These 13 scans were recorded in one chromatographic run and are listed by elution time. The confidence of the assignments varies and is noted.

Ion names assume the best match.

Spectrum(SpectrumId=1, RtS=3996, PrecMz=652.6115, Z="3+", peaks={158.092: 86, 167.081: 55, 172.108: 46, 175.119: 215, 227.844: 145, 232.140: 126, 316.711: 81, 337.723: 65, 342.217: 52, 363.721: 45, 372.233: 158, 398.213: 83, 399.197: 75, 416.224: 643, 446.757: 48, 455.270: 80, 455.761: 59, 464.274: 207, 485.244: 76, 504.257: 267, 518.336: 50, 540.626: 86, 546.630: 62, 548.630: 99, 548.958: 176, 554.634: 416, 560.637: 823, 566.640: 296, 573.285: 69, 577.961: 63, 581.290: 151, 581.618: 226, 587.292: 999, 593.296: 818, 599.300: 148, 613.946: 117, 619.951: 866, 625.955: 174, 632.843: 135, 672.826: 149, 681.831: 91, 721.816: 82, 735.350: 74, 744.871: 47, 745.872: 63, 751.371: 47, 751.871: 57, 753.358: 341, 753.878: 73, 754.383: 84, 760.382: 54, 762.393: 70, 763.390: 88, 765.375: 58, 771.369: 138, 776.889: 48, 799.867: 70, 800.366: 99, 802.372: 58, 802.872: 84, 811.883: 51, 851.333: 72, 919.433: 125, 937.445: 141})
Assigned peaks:
158.09,y1-NH3
175.12,y1
232.14,y2
337.72,b3^2+
372.23,b4-H3PO4^2+
398.21,y4-H2O
399.20,y4-NH3
416.22,y4
485.24,y5-H3PO4
504.26,b6-H3PO4^2+
518.34,b2
581.29,b8-H3PO4^2+
619.95,precursor-H3PO4^3+
721.82,b10-H3PO4^2+
753.36,y8-H3PO4
851.33,y8
ID: (+304.21)-GRRS(+79.97)PS(+79.97)PGNS(+79.97)PSGR, high
Protein: Mitogen-activated protein kinase kinase kinase 1 (MAP3K1, Q13233); Measured neutral mass: 1954.813 Da; Order taken from the database: G1-R2, S4-S6, P7-S10, P11-S12

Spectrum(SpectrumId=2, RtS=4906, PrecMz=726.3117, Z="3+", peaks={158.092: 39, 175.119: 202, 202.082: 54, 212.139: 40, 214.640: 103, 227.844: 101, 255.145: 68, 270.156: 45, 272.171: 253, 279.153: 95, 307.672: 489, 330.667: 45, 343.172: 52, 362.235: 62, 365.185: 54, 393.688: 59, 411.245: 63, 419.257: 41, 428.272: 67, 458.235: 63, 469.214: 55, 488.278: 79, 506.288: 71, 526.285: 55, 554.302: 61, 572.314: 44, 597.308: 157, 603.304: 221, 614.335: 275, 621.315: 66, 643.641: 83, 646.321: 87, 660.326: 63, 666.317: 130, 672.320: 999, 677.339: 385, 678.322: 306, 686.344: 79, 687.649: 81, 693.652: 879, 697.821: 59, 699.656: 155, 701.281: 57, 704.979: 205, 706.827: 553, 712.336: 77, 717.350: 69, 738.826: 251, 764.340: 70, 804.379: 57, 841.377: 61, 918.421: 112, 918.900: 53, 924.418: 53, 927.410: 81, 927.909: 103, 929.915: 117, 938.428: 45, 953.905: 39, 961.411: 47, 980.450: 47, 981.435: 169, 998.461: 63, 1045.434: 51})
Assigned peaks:
158.09,y1-NH3
175.12,y1
202.08,int(SN)
214.64,y3^2+
255.15,y2-NH3
270.16,y4-H2O^2+
272.17,y2
307.67,y5^2+
343.17,int(GER)
362.24,b1
365.19,y6^2+
411.25,y3-NH3
419.26,b2
428.27,y3
488.28,b3-H3PO4
597.31,y5-NH3
603.30,b4-H3PO4
614.34,y5
660.33,b5-H3PO4
693.65,precursor-H3PO4^3+
701.28,b4
704.98,precursor-CH4SO^3+
706.83,y14-CH4SO^2+
712.34,y6-NH3
717.35,b6-H3PO4
738.83,y14^2+
804.38,b7-H3PO4
841.38,y7-NH3
918.42,b8-H3PO4
998.46,y9-CH4SO
1045.43,y9-NH3
ID: (+304.21)-GGS(+79.97)N(+0.98)GGSNVGM(+15.99)EDGERPR, fairly high
Protein: Protein PRRC2A (PRRC2A, P48634); Measured neutral mass: 2175.913 Da; Order taken from the database: S3-N4, G5-E12, G14-E15

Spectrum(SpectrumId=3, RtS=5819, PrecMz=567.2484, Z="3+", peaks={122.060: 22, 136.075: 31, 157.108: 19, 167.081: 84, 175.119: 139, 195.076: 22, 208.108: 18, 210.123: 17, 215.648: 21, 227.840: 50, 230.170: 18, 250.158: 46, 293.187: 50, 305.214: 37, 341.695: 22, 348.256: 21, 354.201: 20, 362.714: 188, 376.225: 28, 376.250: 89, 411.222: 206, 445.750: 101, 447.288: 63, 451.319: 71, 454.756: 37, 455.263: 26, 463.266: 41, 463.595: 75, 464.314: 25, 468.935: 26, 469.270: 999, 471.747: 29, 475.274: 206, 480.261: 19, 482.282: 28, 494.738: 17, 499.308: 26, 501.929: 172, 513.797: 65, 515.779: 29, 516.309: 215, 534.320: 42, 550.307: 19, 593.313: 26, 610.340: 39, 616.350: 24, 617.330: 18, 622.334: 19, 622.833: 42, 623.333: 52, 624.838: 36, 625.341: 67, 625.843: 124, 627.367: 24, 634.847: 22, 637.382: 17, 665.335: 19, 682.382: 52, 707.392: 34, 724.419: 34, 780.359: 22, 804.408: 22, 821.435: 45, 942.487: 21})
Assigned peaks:
157.11,y1-H2O
175.12,y1
215.65,y3^2+
250.16,y4-H3PO4^2+
305.21,cleaved tag
348.26,a1
362.71,y6-H3PO4^2+
376.25,b1
447.29,b2
494.74,y8-H3PO4^2+
499.31,y4-H3PO4
516.31,b3-H3PO4
627.37,y5-H3PO4
724.42,y6-H3PO4
780.36,b5-H3PO4
ID: (+304.21)-AAS(+79.97)PS(+79.97)PQS(+79.97)VRR, high
Protein: Serine/arginine repetitive matrix protein 1 (SRRM1, Q8IYB3); Measured neutral mass: 1698.723 Da; Order taken from the database: S3-S8, V9-R10

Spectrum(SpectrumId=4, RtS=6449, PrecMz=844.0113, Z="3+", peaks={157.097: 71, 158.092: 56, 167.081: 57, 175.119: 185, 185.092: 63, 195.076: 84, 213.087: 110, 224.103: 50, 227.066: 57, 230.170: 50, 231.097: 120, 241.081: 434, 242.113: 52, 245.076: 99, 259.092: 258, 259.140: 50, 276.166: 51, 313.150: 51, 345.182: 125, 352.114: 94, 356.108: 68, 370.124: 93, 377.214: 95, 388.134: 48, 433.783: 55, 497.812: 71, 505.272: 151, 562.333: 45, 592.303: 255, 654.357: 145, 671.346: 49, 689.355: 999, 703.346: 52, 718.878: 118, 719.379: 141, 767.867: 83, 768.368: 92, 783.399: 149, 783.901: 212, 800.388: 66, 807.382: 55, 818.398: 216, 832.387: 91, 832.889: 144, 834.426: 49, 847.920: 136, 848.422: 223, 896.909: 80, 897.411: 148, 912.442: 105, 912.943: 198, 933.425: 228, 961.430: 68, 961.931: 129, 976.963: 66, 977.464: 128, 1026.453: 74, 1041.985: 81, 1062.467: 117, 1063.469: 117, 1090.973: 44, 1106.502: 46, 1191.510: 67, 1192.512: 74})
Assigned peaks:
158.09,y1-NH3
175.12,y1
807.38,y7
1106.50,y10-CH4SO
ID: (+304.21)-AQSNGS(+79.97)GN(+0.98)GSDSEM(+15.99)DTSSLER, very low; or (+304.21)-AQSN(+0.98)GS(+79.97)GNGSDSEM(+15.99)DTSSLER, very low
Measured neutral mass: 2529.012 Da

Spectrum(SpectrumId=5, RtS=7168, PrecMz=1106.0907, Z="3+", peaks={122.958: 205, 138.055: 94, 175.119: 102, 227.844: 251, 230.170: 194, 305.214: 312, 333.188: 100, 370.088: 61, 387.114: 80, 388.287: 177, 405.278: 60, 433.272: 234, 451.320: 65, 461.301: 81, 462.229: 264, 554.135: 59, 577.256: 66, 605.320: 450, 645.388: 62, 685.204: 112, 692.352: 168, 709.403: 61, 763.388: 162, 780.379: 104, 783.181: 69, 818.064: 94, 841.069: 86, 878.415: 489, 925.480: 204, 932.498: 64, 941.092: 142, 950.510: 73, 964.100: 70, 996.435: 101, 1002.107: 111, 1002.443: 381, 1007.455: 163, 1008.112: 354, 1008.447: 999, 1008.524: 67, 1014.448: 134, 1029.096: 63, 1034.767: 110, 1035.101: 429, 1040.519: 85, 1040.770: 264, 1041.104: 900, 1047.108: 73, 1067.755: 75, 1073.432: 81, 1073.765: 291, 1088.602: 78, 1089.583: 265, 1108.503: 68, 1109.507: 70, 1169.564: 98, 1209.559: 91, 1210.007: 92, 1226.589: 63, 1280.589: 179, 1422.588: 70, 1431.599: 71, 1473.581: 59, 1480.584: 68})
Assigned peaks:
305.21,cleaved tag
405.28,a1
433.27,b1
605.32,b3
692.35,b4
763.39,b5
878.42,b6
925.48,b12^2+
1007.46,b7
1040.52,b14^2+
1073.43,precursor-H3PO4^3+
1073.77,precursor-H3PO4^3+ M+1
1108.50,b8
1109.51,b8 M+1
1169.56,b16^2+
1209.56,b9
1226.59,b17^2+
1280.59,b10
ID: (+304.21)-QGDSADETTAHK(+304.21)TEEENS(+79.97)DS(+79.97)DS(+79.97)D, fairly high
Protein: CKLF-like MARVEL transmembrane domain-containing protein 3 (CMTM3, Q96MX0); Measured neutral mass: 3315.250 Da; Order taken from the database: G2-D3, H11-K12, T13-E14, S18-D23

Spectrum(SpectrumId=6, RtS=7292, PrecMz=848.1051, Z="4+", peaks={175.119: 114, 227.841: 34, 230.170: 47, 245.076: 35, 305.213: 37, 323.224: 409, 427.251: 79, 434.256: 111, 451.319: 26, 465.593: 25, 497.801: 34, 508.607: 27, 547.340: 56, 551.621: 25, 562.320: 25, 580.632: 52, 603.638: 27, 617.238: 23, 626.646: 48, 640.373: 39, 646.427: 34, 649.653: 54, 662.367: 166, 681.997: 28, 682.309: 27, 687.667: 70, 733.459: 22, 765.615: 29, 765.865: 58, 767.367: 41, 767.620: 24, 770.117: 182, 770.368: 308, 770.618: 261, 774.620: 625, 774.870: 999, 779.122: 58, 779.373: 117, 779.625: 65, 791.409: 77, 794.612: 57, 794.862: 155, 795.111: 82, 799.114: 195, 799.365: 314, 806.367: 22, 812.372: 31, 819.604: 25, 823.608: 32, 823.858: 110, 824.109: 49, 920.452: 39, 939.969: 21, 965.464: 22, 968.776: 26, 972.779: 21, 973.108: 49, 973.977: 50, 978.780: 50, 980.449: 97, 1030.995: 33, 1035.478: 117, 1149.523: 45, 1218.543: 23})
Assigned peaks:
175.12,y1
305.21,cleaved tag
427.25,y8^3+
434.26,b1
465.59,y9^3+
497.80,y6^2+
508.61,y10^3+
547.34,b2
551.62,y11^3+
562.32,y7^2+
580.63,y12^3+
640.37,y8^2+
662.37,b3
791.41,b4
823.61,precursor-H3PO4^4+
823.86,precursor-H3PO4^4+ M+1
824.11,precursor-H3PO4^4+ M+2
920.45,b5
1035.48,b6
1149.52,b7
1218.54,b8-H3PO4
ID: (+304.21)-ELDEEDNS(+79.97)S(+79.97)S(+79.97)SEEDRESTAQK(+304.21)R, very low; or (+304.21)-ELDEEDNSS(+79.97)S(+79.97)S(+79.97)EEDRESTAQK(+304.21)R, very low; or (+304.21)-ELDEEDNS(+79.97)SS(+79.97)S(+79.97)EEDRESTAQK(+304.21)R, very low; or (+304.21)-ELDEEDNS(+79.97)S(+79.97)SS(+79.97)EEDRESTAQK(+304.21)R, very low
Protein: Formin-binding protein 4 (FNBP4, Q8N3X1); Measured neutral mass: 3388.391 Da

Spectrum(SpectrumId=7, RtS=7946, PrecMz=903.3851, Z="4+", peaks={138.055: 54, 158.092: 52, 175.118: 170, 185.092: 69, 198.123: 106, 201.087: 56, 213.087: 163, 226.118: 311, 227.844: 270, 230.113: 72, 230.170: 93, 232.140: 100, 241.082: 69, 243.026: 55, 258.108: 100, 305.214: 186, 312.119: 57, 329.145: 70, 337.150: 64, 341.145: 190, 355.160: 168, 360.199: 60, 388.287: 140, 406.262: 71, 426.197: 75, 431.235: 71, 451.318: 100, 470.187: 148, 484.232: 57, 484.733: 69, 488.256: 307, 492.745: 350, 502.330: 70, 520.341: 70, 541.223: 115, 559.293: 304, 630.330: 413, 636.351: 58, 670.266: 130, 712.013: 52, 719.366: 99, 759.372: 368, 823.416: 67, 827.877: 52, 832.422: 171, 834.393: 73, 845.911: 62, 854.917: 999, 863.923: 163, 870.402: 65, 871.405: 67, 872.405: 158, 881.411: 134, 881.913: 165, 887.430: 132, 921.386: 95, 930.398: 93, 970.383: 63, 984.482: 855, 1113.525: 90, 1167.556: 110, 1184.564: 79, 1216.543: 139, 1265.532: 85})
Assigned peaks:
158.09,y1-NH3
175.12,y1
185.09,int(PD-CO)
198.12,int(PQ-CO)
201.09,int(EA)
213.09,int(PD)
226.12,int(PQ)
230.11,int(QE-CO)
232.14,y2
258.11,int(QE)
305.21,cleaved tag
329.15,int(QEA)
337.15,int(EPQ-H2O)
341.15,int(PDQ)
355.16,int(EPQ)
360.20,y3
406.26,b1
426.20,int(AEPQ)
431.24,y4
470.19,int(PDQE)
484.23,y10-NH3^2+
484.73,y10-NH3^2+ M+1
488.26,y5
492.75,y10^2+
541.22,int(PDQEA)
559.29,y6
630.33,y7
636.35,b3
670.27,int(PDQEAE)
759.37,y8
870.40,y9-NH3
871.41,y9-NH3 M+1
887.43,y9
930.40,b11-H3PO4^2+
970.38,b11-H2O^2+
984.48,y10
1113.53,y11
1184.56,y12
ID: (+304.21)-TTES(+79.97)GSDS(+79.97)ES(+79.97)K(+304.21)PDQEAEPQEAAGAQGR, very low; or (+304.21)-TTES(+79.97)GS(+79.97)DS(+79.97)ESK(+304.21)PDQEAEPQEAAGAQGR, very low; or (+304.21)-TTES(+79.97)GS(+79.97)DSES(+79.97)K(+304.21)PDQEAEPQEAAGAQGR, very low; or (+304.21)-TTESGS(+79.97)DS(+79.97)ES(+79.97)K(+304.21)PDQEAEPQEAAGAQGR, very low
Protein: Band 4.1-like protein 3 (EPB41L3, Q9Y2J2); Measured neutral mass: 3609.511 Da

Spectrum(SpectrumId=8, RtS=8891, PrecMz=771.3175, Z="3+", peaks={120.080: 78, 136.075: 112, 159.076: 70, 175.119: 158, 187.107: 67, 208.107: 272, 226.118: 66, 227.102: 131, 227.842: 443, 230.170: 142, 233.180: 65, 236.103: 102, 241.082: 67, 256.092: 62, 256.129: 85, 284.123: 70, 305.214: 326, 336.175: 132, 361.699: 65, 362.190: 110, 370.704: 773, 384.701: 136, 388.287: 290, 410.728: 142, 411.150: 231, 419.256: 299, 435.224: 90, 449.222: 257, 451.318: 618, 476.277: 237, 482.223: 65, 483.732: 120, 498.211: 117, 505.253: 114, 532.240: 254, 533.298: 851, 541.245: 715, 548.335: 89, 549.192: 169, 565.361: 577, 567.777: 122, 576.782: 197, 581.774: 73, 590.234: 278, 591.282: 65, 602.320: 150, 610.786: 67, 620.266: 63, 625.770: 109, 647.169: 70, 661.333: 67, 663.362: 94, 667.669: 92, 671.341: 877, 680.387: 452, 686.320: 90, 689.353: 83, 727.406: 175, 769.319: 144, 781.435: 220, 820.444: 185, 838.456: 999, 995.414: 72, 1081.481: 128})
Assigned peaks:
305.21,cleaved tag
410.73,y5-H2O^2+
419.26,b1
451.32,y1
476.28,b2
533.30,b3
548.34,y2-NH3
565.36,y2
602.32,b4-H3PO4
663.36,y3-NH3
680.39,y3
769.32,b5-H3PO4
781.44,y4
820.44,y5-H2O
838.46,y5
995.41,b7-H3PO4
ID: (+304.21)-NGGS(+79.97)S(+79.97)PES(+79.97)DVGTDNK(+304.21), fairly high
Protein: Probable JmjC domain-containing histone demethylation protein 2C (JMJD1C, Q15652); Measured neutral mass: 2310.931 Da; Order taken from the database: S4-V10

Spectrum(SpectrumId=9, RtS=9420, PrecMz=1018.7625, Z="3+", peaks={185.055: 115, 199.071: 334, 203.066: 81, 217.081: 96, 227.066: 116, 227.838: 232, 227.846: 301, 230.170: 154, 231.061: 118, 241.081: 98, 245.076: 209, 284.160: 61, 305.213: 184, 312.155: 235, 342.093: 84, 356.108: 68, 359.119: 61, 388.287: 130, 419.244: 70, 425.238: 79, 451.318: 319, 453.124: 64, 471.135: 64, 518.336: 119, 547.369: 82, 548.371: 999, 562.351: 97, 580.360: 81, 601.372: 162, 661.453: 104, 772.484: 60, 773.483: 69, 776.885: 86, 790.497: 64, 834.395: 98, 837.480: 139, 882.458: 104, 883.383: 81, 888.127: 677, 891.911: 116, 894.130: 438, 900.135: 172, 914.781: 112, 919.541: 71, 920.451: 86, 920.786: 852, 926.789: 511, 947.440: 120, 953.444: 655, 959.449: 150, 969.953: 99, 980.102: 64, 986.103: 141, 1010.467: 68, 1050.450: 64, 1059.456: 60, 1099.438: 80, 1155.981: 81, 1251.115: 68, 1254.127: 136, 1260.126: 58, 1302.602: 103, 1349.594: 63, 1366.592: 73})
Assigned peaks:
305.21,cleaved tag
451.32,y1
518.34,b2
548.37,y2
601.37,b3-H3PO4
661.45,y3
772.48,y4-H2O
790.50,y4
919.54,y5
986.10,precursor-H3PO4^3+
1010.47,y14-H3PO4^2+
1050.45,y14-H2O^2+
1059.46,y14^2+
ID: (+304.21)-GRT(+79.97)AS(+79.97)ETRS(+79.97)EGS(+79.97)EYEEIPK(+304.21), very low; or (+304.21)-GRT(+79.97)AS(+79.97)ET(+79.97)RS(+79.97)EGSEYEEIPK(+304.21), very low; or (+304.21)-GRTAS(+79.97)ET(+79.97)RS(+79.97)EGS(+79.97)EYEEIPK(+304.21), very low; or (+304.21)-GRT(+79.97)AS(+79.97)ET(+79.97)RSEGS(+79.97)EYEEIPK(+304.21), very low
Measured neutral mass: 3053.266 Da

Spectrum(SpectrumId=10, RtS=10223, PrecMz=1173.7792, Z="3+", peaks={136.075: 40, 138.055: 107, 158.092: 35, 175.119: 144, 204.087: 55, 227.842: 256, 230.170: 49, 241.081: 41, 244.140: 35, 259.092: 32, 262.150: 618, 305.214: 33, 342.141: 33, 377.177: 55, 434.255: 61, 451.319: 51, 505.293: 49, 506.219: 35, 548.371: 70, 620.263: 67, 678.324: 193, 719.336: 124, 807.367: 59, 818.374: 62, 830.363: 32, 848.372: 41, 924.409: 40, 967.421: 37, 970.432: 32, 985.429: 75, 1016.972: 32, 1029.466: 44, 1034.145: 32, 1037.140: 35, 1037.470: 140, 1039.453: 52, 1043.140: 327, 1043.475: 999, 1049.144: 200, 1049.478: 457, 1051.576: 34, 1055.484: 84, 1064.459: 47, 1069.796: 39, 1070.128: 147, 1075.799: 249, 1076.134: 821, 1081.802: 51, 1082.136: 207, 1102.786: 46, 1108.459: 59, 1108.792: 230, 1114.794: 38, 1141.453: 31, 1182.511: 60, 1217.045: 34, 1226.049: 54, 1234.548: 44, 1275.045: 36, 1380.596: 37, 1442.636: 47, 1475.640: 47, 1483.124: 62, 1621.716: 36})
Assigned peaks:
136.08,Imm-Y
158.09,y1-NH3
175.12,y1
244.14,y2-H2O
262.15,y2
305.21,cleaved tag
377.18,y3
434.26,b1
506.22,y4
620.26,y5
678.32,b3
719.34,y6
807.37,b4
830.36,y7-H2O
848.37,y7
967.42,y8-H2O
970.43,b5
985.43,y8
1039.45,b6-H3PO4
1182.51,y10-H3PO4
ID: (+304.21)-EEDEYS(+79.97)ELRS(+79.97)ELS(+79.97)QS(+79.97)QHEVNEDSR, fairly high
Protein: Colorectal mutant cancer protein (MCC, P23508); Measured neutral mass: 3518.316 Da; Order taken from the database: E2-D3, S6-Q16

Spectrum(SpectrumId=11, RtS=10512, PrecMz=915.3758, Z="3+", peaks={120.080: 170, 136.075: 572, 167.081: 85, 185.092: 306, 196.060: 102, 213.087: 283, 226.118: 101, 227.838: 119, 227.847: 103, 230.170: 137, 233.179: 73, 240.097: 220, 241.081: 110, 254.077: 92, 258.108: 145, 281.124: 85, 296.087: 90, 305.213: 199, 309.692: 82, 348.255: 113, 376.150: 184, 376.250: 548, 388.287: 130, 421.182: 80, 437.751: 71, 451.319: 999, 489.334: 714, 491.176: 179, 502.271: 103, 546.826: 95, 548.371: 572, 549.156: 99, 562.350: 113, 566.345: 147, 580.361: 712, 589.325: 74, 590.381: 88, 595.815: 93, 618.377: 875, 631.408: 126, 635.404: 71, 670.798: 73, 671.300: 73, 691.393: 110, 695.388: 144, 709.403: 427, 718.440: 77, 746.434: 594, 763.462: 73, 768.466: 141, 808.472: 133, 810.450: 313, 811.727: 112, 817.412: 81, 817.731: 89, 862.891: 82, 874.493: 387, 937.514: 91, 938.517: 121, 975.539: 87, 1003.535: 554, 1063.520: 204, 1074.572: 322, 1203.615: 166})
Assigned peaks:
240.10,int(EQ-H2O)
258.11,int(EQ)
305.21,cleaved tag
348.26,a1
376.25,b1
451.32,y1
489.33,b2
562.35,y2-H2O
580.36,y2
590.38,a3
618.38,b3
691.39,y3-H2O
709.40,y3
718.44,a4
746.43,b4
810.45,y4
874.49,b5
975.54,a6
1003.54,b6
1074.57,b7
1203.62,b8
ID: (+304.21)-ALEQQEAES(+79.97)DS(+79.97)S(+79.97)DTEEK(+304.21), fairly high
Protein: Protein MAK16 homolog (MAK16, Q9BXY0); Measured neutral mass: 2743.106 Da; Order taken from the database: S9-D13

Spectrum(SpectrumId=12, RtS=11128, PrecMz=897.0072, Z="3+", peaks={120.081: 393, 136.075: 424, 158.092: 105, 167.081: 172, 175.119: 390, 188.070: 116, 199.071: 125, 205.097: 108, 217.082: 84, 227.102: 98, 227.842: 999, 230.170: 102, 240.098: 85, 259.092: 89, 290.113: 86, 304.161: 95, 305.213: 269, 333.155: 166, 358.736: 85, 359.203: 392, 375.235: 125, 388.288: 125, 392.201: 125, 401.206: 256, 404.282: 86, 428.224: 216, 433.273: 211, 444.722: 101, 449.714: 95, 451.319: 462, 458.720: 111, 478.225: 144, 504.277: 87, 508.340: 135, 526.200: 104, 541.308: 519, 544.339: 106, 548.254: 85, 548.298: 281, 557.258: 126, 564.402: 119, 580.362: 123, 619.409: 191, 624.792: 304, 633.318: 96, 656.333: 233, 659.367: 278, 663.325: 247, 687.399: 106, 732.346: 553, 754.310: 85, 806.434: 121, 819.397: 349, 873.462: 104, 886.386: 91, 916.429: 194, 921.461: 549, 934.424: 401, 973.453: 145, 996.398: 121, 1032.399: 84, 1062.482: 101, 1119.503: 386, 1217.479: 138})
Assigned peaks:
136.08,Imm-Y
158.09,y1-NH3
175.12,y1
305.21,cleaved tag
359.20,y3
428.22,y4-H3PO4
433.27,b1
526.20,y4
541.31,y5-H3PO4
548.30,b2
656.33,y6-H3PO4
663.33,b3
732.35,b4-H3PO4
754.31,y6
819.40,y7-H3PO4
916.43,b6-H3PO4
934.42,y8-H3PO4
973.45,b7-H3PO4
996.40,b6-H2O
1032.40,y8
1062.48,y9-H3PO4
1119.50,y10-H3PO4
1217.48,y10
ID: (+304.21)-QDDS(+79.97)PSGAS(+79.97)YGQDYDLS(+79.97)PSR, fairly high; or (+304.21)-QDDS(+79.97)PSGASY(+79.97)GQDYDLS(+79.97)PSR, very low
Protein: Cyclin-dependent kinase 12 (CDK12, Q9NYV4); Measured neutral mass: 2688.000 Da; Order taken from the database: S4-Y10, G11-Q12, D13-Y14, D15-L16, P18-S19

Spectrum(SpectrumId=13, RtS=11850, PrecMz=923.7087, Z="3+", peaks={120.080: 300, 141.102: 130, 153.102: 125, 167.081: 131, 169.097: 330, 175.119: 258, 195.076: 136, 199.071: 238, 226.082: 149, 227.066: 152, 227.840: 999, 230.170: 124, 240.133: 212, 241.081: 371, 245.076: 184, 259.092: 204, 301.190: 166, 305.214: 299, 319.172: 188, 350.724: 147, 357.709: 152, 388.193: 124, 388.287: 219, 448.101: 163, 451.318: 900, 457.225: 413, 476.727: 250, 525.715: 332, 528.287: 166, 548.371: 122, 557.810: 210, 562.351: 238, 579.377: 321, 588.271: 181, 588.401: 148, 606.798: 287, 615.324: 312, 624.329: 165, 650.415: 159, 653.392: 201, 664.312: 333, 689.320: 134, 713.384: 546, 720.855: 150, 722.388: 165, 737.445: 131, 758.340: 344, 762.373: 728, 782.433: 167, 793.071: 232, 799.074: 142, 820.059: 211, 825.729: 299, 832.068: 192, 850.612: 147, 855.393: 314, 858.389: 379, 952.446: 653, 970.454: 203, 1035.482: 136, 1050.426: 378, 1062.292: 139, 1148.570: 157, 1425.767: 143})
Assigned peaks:
175.12,y1
301.19,b3-H3PO4^2+
305.21,cleaved tag
319.17,y3
350.72,b4-H3PO4^2+
388.19,y4-H3PO4
457.23,b5^2+
525.72,y10-H3PO4^2+
557.81,b8-H3PO4^2+
588.27,y6-H3PO4
606.80,b8^2+
615.32,b9-H3PO4^2+
664.31,b9^2+
689.32,y7-H3PO4
720.86,b10^2+
762.37,b11-H3PO4^2+
1050.43,y10-H3PO4
ID: (+304.21)-ARS(+79.97)VDALDDLT(+79.97)PPS(+79.97)TAES(+79.97)GSR, fairly high
Protein: Lipolysis-stimulated lipoprotein receptor (LSR, Q86X29); Measured neutral mass: 2768.104 Da; Order taken from the database: A1-D5, A6-D8, T11-S18, G19-S20

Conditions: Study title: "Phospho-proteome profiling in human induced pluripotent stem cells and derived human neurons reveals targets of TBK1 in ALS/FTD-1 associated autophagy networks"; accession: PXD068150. Sample: Homo sapiens. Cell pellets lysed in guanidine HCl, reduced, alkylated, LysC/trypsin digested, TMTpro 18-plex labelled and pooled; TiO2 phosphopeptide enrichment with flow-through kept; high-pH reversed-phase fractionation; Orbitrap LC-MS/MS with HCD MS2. Experimental condition: method: TMTpro 18-plex, Orbitrap HCD MS2. The protein sample was treated with trypsin for digestion. The experiment used HCD for fragmentation.